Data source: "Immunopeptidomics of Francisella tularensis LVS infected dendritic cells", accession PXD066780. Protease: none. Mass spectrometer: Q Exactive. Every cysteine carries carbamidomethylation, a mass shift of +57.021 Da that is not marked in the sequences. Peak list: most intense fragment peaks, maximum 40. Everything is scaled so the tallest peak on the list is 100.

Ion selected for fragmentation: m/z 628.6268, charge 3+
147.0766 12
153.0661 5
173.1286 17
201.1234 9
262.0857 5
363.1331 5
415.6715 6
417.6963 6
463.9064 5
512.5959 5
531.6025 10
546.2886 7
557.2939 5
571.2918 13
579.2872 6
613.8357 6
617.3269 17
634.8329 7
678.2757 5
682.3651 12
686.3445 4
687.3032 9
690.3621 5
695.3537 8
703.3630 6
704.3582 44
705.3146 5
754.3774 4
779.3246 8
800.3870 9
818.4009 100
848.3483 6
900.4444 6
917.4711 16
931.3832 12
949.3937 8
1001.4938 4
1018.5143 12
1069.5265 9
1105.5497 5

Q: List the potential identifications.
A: {"LSSEM[Oxidation]NTSTVNSAREEL": "99%"}

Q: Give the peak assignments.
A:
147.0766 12 unknown
153.0661 5 unknown
173.1286 17 a2
201.1234 9 b2
262.0857 5 M[Oxidation]N internal
363.1331 5 M[Oxidation]NT internal
415.6715 6 unknown
417.6963 6 unknown
463.9064 5 unknown
512.5959 5 unknown
531.6025 10 unknown
546.2886 7 y4
557.2939 5 unknown
571.2918 13 unknown
579.2872 6 unknown
613.8357 6 unknown
617.3269 17 y5
634.8329 7 unknown
678.2757 5 b6
682.3651 12 unknown
686.3445 4 y6-H2O
687.3032 9 unknown
690.3621 5 unknown
695.3537 8 unknown
703.3630 6 unknown
704.3582 44 y6
705.3146 5 unknown
754.3774 4 unknown
779.3246 8 b7
800.3870 9 y7-H2O
818.4009 100 y7
848.3483 6 b8-H2O
900.4444 6 y8-NH3
917.4711 16 y8
931.3832 12 unknown
949.3937 8 b9-H2O
1001.4938 4 y9-NH3
1018.5143 12 y9
1069.5265 9 unknown
1105.5497 5 y10